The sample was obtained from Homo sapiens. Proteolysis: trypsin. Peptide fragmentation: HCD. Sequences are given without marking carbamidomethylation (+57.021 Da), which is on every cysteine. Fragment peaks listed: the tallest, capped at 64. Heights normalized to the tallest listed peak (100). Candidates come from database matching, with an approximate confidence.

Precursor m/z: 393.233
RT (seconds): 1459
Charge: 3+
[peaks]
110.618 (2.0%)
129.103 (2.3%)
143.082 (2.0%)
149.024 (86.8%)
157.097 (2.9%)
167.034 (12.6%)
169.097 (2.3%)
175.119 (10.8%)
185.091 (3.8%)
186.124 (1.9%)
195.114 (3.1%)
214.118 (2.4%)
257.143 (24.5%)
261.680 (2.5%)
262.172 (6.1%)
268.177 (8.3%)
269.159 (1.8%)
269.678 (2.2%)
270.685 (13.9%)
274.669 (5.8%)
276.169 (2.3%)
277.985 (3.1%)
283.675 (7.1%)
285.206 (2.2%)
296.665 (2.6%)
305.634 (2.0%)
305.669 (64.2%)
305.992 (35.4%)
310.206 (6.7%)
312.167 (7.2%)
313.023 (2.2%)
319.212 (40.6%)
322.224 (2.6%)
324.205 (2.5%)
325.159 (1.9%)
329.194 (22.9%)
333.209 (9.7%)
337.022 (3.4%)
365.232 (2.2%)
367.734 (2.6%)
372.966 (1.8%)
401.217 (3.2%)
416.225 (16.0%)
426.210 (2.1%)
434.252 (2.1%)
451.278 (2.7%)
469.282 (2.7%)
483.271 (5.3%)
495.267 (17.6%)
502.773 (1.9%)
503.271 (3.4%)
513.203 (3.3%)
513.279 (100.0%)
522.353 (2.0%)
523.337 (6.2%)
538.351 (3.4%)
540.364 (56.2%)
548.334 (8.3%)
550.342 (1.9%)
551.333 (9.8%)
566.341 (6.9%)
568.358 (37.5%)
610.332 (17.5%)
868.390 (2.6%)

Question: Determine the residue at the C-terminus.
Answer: It is arginine (R).

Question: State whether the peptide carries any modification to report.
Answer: No, there is none to report.

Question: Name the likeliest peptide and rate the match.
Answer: KRPSVPPSPGR, 0.99

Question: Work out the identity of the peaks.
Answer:
ion	m/z
int PS-CO	157.097
y1	175.119
int PS	185.091
int PP	195.114
y5++	257.143
b2-NH3	268.177
b5-NH3++	276.169
b2	285.206
y6-H2O++	296.665
y6++	305.669
y3-NH3	312.167
b6-H2O++	324.205
y3	329.194
b6++	333.209
b3-NH3	365.232
y4	416.225
b4-H2O	451.278
y5-H2O	495.267
y5	513.279
a5	540.364
b5-H2O	550.342
b5-NH3	551.333
b5	568.358
y6	610.332

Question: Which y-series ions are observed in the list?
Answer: y1, y3, y4, y5 and y6.